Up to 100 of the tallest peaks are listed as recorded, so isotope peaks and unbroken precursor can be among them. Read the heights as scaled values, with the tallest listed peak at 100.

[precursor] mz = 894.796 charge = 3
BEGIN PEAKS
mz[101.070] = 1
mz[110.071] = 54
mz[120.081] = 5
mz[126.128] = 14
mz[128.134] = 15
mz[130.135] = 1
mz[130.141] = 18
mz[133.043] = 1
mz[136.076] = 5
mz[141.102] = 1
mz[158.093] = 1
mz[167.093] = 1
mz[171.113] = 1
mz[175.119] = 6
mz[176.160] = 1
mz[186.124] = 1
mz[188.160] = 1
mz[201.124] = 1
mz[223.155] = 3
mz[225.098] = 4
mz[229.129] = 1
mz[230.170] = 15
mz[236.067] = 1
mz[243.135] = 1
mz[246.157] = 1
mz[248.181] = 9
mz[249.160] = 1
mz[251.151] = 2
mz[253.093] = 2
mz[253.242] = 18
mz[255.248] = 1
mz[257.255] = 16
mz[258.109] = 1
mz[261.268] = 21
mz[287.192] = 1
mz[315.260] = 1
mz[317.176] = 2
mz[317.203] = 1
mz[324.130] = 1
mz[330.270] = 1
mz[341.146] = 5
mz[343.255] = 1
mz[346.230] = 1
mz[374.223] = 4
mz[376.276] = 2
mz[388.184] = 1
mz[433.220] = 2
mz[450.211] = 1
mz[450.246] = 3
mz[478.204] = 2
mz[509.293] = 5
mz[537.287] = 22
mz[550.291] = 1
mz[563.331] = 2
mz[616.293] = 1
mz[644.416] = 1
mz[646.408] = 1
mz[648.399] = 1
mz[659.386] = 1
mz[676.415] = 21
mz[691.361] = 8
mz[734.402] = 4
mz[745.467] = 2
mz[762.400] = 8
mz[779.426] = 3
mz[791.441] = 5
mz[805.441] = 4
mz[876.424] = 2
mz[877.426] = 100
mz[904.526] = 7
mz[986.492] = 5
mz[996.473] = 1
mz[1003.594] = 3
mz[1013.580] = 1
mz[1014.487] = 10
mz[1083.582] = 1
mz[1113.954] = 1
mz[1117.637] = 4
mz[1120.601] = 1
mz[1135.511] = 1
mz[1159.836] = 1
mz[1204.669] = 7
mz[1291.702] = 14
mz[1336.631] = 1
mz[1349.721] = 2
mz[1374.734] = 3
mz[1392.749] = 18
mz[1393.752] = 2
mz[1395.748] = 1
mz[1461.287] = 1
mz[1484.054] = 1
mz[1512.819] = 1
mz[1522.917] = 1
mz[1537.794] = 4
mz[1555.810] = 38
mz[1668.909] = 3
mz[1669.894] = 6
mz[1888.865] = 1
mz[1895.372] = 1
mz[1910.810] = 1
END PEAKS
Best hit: (tmt)-GSYPGADHIYTSSNVLDIIGFAR - very high
Mods: a TMT 6/10/11-plex tag on the N-terminus
Theoretical neutral mass: 2681.3652 Da
Protein: beta-N-acetylhexosaminidase (B0FN50)
Protein positions: 62-84
Protein's organism: Mytilus galloprovincialis
Order not fixed by the main ion series: P4-G5, G20-F21
Peaks accounted for: imm(H) = 110.071, imm(F) = 120.081, reporter = 126.128, reporter = 128.134, reporter = 130.135, reporter = 130.141, imm(Y) = 136.076, y1-NH3+ = 158.093, IG internal = 171.113, y1+ = 175.119, HI-CO internal = 223.155, DH-CO internal = 225.098, y2-NH3+ = 229.129, cleaved tag = 230.170, y2+ = 246.157, HI internal = 251.151, DH internal = 253.093, b1+ = 287.192, ADH internal = 324.130, PGAD internal = 341.146, a2+ = 346.230, b2+ = 374.223, SSNV internal = 388.184, y4-NH3+ = 433.220, y4+ = 450.246, PGADH internal = 478.204, a3+ = 509.293, b3+ = 537.287, y5+ = 563.331, y6-NH3+ = 659.386, y6+ = 676.415, b5+ = 691.361, a6+ = 734.402, b6+ = 762.400, y7+ = 791.441, b7+ = 877.426, y8+ = 904.526, a8+ = 986.492, b8-H2O+ = 996.473, y9+ = 1003.594, b8+ = 1014.487, y10+ = 1117.637, y11+ = 1204.669, y12+ = 1291.702, y13-H2O+ = 1374.734, y13+ = 1392.749, y13+ iso1 = 1393.752, y14-H2O+ = 1537.794, y14+ = 1555.810, y15+ = 1668.909

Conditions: This sample is of Mytilus galloprovincialis origin. Recorded for this sample: run type: fraction series; material: gills; mixed conditions: control, solvent control (acetone) and TDCPP 10 µg/L at 7 and 28 days; extract: high pH reversed-phase peptide fraction; fraction: fraction 8. Protein cleavage by trypsin. Acquisition was done on LTQ Orbitrap Elite.